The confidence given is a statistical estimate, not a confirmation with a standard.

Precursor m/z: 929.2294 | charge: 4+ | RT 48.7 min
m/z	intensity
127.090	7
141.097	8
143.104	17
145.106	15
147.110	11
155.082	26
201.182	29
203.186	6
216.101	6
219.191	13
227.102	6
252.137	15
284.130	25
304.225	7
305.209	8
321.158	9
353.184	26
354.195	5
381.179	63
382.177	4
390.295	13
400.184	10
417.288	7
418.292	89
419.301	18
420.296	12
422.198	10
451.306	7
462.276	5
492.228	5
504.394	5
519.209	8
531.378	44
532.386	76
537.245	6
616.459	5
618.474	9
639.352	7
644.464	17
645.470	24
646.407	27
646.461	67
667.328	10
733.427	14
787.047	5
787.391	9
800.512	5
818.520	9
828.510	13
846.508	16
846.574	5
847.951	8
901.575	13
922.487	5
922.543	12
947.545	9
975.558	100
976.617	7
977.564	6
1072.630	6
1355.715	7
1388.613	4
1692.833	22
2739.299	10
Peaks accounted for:
ion	m/z
intact tag	305.209
a1	390.295
b1	418.292
y1	451.306
b2	531.378
b3	646.407
b4	733.427
y19^3+	787.047
a5	818.520
b5-18	828.510
b5	846.508
y5	922.543
b6	975.558
b7	1072.630
b10	1355.715
y12	1692.833
y23	2739.299
Leading candidate: [iTRAQ8plex]-LLDSLEPPGEPGPSTNIPENDTVDGREEK[iTRAQ8plex]
Confidence: 90%
Formula: C145[13C]14H257N41[15N]2O58
Theoretical neutral mass: 3712.8893 Da
Precursor error: -0.2 ppm
Explained intensity: 38%
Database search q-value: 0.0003
Protein: Protein TFG (TFG, Q92734)
Position in protein: 119-147
Order not fixed by the main ion series: P8-E10, P11-I17, P18-D24, G25-E28

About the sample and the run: The sample is from Homo sapiens. Cleavage enzyme: trypsin. Which instrument? TripleTOF 5600.